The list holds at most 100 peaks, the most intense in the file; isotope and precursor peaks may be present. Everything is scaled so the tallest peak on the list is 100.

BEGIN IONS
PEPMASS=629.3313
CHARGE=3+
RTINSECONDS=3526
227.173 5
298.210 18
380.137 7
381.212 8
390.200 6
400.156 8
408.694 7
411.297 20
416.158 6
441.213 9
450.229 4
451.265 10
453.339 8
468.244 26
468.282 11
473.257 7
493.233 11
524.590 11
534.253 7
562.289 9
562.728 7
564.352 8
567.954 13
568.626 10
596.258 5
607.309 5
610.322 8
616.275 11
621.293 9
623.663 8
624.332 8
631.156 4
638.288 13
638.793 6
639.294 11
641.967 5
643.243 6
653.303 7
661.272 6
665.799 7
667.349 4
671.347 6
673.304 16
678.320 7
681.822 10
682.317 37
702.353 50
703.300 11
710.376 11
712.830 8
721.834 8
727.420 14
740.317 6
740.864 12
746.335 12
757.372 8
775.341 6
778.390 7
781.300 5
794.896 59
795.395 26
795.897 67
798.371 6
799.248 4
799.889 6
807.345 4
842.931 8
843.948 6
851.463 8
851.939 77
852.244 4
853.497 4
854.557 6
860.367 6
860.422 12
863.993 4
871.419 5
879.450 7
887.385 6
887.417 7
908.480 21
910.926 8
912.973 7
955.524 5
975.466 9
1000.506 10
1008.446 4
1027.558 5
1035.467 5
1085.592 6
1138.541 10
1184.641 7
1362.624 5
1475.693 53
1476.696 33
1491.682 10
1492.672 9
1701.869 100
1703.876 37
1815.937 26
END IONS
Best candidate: ALLLLSHYDSAPHSFSK
Confidence in the match: very high, 99%
Close rivals: none
Molecular formula: C87H132N22O25
Precursor error: -0.7 ppm
Matched intensity: 38%
Peak identities: 298.210 b3, 381.212 y3, 411.297 b4, 416.158 int HYD, 450.229 y4-H2O, 451.265 int LLSH, 468.244 y4, 623.663 prec-NH3 3+, 638.288 y11 2+, 638.793 y11 2+ M+1, 673.304 y12-NH3 2+, 702.353 y6, 794.896 y14 2+, 795.395 y14 2+ M+1, 842.931 y15-NH3 2+, 860.422 y8, 975.466 y9, 1184.641 b11, 1362.624 y12, 1475.693 y13, 1476.696 y13 M+1, 1701.869 y15

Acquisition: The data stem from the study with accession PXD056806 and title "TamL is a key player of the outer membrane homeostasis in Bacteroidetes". The sample analysed here came from Flavobacterium johnsoniae. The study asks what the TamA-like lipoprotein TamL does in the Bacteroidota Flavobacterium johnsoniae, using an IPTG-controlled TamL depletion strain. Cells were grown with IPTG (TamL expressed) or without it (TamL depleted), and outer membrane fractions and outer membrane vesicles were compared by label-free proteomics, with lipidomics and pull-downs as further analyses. Sample details: medium: CYE medium. Protein cleavage by trypsin. Spectrometer: timsTOF Pro.